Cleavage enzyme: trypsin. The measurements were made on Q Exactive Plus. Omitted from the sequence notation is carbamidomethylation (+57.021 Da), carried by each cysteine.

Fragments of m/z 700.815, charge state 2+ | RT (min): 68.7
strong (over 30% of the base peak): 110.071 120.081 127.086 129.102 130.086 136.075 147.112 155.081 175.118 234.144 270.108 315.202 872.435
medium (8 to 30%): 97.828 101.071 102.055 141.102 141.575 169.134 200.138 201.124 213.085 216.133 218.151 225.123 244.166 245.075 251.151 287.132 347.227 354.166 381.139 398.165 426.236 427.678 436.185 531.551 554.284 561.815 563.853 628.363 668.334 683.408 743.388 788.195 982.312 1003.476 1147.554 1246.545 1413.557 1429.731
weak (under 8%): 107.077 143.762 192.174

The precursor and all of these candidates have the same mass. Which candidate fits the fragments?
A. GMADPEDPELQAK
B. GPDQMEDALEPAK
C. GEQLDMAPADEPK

B, GPDQMEDALEPAK.

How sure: fairly high
Matched peaks: 101.071 = imm(Q) | 102.055 = imm(E) | 127.086 = a_2 | 129.102 = y_1-H2O | 130.086 = y_1-NH3 | 147.112 = y_1 | 155.081 = b_2 | 200.138 = y_2-H2O | 201.124 = y_2-NH3 | 213.085 = int PD | 218.151 = y_2 | 245.075 = int ED | 270.108 = b_3 | 315.202 = y_3 | 381.139 = b_4-NH3 | 398.165 = b_4 | 426.236 = y_4-H2O | 628.363 = y_6 | 743.388 = y_7 | 872.435 = y_8 | 1003.476 = y_9 | 1246.545 = y_11